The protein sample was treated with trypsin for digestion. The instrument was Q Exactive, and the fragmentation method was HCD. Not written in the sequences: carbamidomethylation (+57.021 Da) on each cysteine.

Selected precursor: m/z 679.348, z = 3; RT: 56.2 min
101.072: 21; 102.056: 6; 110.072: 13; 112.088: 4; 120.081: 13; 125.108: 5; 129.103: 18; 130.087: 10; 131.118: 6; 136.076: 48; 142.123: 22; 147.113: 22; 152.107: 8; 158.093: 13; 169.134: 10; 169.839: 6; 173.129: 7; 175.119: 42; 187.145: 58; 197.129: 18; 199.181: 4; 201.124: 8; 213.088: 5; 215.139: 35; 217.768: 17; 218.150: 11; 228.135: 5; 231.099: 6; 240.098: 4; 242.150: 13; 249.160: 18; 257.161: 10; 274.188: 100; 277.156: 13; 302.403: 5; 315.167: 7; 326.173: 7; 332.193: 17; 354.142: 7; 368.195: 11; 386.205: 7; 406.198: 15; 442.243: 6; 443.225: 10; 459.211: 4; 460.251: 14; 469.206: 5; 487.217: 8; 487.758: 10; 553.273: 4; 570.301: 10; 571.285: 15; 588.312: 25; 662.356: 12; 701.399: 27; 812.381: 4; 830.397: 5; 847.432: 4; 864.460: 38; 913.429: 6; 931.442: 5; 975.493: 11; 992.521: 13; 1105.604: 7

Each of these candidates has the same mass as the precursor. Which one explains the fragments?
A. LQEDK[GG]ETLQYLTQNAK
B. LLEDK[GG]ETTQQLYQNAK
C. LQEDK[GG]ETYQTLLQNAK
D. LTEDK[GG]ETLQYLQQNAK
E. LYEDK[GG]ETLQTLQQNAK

D, LTEDK[GG]ETLQYLQQNAK. Matches among the b and y ions: 5 for A, 6 for B, 5 for C, 13 for D and 8 for E.

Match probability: 0.99
Interpreted peaks: 101.07 [imm Q]; 102.06 [imm E]; 129.10 [y1-H2O]; 130.09 [y1-NH3]; 136.08 [imm Y]; 147.11 [y1]; 187.15 [a2]; 197.13 [b2-H2O]; 201.12 [y2-NH3]; 213.09 [internal-TE-H2O]; 215.14 [b2]; 218.15 [y2]; 231.10 [internal-TE]; 242.15 [internal-LQ]; 249.16 [internal-YL-CO]; 277.16 [internal-YL]; 315.17 [y3-NH3]; 326.17 [b3-H2O]; 332.19 [y3]; 442.24 [y4-H2O]; 443.23 [y4-NH3]; 459.21 [b4]; 460.25 [y4]; 469.21 [internal-EDK[GG]-H2O]; 487.22 [internal-EDK[GG]]; 571.29 [y5-NH3]; 588.31 [y5]; 701.40 [y6]; 812.38 [b6-H2O]; 830.40 [b6]; 847.43 [y7-NH3]; 864.46 [y7]; 913.43 [b7-H2O]; 931.44 [b7]; 975.49 [y8-NH3]; 992.52 [y8]; 1105.60 [y9]